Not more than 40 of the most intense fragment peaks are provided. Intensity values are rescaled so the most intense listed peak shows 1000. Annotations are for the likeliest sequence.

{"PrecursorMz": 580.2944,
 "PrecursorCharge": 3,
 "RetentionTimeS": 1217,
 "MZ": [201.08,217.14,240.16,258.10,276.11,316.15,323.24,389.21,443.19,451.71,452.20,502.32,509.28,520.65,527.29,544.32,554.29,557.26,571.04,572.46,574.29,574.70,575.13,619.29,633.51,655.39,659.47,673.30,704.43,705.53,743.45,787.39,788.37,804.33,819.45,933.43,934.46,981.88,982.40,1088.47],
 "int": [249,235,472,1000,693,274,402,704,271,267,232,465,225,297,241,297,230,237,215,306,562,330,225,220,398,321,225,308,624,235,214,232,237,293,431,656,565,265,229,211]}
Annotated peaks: 276.11 = y2 +EK | 389.21 = y3 +I | 502.32 = y4 +L | 633.51 = y5 +M | 704.43 = y6 +A | 819.45 = y7 +D | 201.08 = b2 +EA | 544.32 = b5 +KKS | 619.29 = b11++ | 527.29 = b5-NH3 | 787.39 = b7-H2O | 451.71 = b8-H2O++ | 509.28 = b9-H2O++ | 1088.47 = b10-H2O | 574.29 = prec-H2O+++ | 705.53 = y6 13C
ID: EAKKSFNDDAMLIEK (confident)
Explained intensity: 43%
Bond coverage: 8 of 14
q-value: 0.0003
Protein match: Methylcrotonoyl-CoA carboxylase subunit alpha, mitochondrial (MCCC1, Q96RQ3)
Residues: 234-248
Measured neutral mass: 1737.861 Da
Residues the ladder does not order: E1-A2, K3-S5, F6-D8, E14-K15

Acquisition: The sample material stems from Homo sapiens. Sample details: strain: HEK293A; material: cells; genotype: co-transfected NTD-RRP1B and CTD-PP1g split TurboID; treatment: biotin labeling; time: 4 h biotin labeling; extract: streptavidin affinity purification, on-bead digestion. Proteins were subjected to digestion with trypsin. Fragmentation: HCD; instrument: LTQ Orbitrap. Fragments were measured at unit resolution, so match them within 0.5 m/z.